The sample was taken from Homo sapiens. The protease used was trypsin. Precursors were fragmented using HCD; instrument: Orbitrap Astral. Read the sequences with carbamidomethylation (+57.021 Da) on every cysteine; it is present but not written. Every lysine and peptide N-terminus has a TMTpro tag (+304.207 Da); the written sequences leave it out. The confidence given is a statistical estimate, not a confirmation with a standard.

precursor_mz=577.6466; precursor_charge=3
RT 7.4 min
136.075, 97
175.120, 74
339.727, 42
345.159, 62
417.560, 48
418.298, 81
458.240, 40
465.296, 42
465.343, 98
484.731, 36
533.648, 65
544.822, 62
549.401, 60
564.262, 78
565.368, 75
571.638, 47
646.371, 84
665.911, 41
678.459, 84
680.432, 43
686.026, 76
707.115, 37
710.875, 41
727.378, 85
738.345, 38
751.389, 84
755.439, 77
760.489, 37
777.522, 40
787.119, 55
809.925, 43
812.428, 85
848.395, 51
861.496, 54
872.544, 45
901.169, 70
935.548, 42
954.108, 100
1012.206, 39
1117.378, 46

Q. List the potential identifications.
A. LFIVESNSSSSTR, very strong

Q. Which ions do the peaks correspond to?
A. y1 = 175.120, b1 = 418.298, b2 = 565.368, precursor-H2O^3 = 571.638, b3 = 678.459, y7 = 738.345, b4 = 777.522

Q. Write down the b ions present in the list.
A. b1, b2, b3 and b4.

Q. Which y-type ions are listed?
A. y1 and y7.

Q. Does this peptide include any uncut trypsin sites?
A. No site was missed.